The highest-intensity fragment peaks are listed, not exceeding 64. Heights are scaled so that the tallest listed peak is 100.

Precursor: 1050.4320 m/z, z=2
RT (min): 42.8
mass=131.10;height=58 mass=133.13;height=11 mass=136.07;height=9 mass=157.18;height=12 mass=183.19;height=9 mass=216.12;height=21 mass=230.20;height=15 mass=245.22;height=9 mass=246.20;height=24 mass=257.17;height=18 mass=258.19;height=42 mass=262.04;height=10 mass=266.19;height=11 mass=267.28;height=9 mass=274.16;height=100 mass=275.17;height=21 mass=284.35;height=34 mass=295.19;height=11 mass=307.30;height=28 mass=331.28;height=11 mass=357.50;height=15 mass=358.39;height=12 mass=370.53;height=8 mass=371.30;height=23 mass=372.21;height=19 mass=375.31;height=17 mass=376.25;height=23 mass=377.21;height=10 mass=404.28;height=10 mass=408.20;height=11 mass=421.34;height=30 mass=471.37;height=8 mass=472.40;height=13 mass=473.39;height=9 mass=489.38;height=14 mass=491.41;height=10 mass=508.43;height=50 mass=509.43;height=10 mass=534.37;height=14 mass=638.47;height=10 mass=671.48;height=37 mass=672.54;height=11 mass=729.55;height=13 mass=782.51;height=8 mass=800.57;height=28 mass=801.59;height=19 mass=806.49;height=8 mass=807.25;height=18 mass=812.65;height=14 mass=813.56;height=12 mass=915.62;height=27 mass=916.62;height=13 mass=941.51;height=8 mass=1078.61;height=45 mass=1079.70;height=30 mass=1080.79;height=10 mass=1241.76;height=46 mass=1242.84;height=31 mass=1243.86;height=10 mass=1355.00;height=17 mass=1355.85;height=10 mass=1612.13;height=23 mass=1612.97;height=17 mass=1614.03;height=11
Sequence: LC[Carbamidomethyl]TNPC[Carbamidomethyl]LYYDEYSNC[Carbamidomethyl]K
How sure: almost certain
Modified residues: carbamidomethylation on C2, carbamidomethylation on C6 and carbamidomethylation on C15; Formula: C89H130N22O31S3; Calculated mass: 2098.8434 Da; Precursor mass error: +2.9 ppm; Bond coverage: 11 of 15; Protein match: Cysteine rich secretory protein 1 (CRISP1, A0A8D0S0L0); Residues: 206-221; Organism: Sus scrofa; Precursor neutral mass: 2098.849 Da; Residues the ladder does not order: L1-C2, P5-L7, C15-K16
What each peak is:
- 274.16: b2
- 307.30: y2
- 375.31: b3
- 404.28: y3-17
- 421.34: y3
- 471.37: b4-18
- 472.40: b4-17
- 489.38: b4
- 491.41: y4-17
- 508.43: y4
- 509.43: y4 13C
- 671.48: y5
- 672.54: y5 13C
- 729.55: b6-17
- 782.51: y6-18
- 800.57: y6
- 806.49: y12(2+)
- 915.62: y7
- 916.62: y7 13C
- 1078.61: y8
- 1079.70: y8 13C
- 1241.76: y9
- 1242.84: y9 13C

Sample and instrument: The sample derives from Sus scrofa domesticus. The sample: strain: Yorkshire; material: seminal plasma extracellular vesicles; extract: ultracentrifugation-isolated vesicles, urea lysis, FASP trypsin digest. The sample was digested using trypsin. Instrument: Orbitrap Fusion (fragmentation by HCD). Fragment tolerance: 0.5 m/z.